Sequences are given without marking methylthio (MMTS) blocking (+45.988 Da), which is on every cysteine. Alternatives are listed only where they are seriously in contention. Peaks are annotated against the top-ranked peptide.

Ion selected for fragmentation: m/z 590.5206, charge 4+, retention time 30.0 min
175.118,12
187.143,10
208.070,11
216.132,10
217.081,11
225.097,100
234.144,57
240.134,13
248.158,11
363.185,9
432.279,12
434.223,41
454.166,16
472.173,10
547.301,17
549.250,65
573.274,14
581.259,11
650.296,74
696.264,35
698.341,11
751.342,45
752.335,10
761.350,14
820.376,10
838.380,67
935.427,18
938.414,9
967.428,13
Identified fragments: 234.144 [y2] | 363.185 [y3] | 434.223 [y4] | 549.250 [y5] | 650.296 [y6] | 751.342 [y7] | 838.380 [y8] | 225.097 [b2] | 454.166 [b4] | 696.264 [b6] | 761.350 [b13++] | 216.132 [y2-H2O] | 581.259 [b10-NH3++] | 752.335 [b13-H2O++] | 217.081 [int. ES] | 472.173 [int. NDNQ]
Peptide: SHNDNQKPKEDVESTTDAESK
Match confidence: 99%
Mods: none; Chemical formula: C94H151N29O42; Calculated monoisotopic mass: 2358.0571 Da; Backbone bonds with an ion: 10 of 20; Source protein: Large ribosomal subunit protein uL10m (MRPL11, P36521); Organism: Saccharomyces cerevisiae; Observed mass: 2358.053 Da

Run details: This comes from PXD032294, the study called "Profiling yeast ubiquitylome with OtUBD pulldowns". organism=Saccharomyces cerevisiae. Conditions of this sample: material: whole cell lysate, affinity pulldown eluate; medium: YPD; time: mid-exponential phase. The digest was prepared with trypsin. The mass spectrometer used for acquisition was Q Exactive.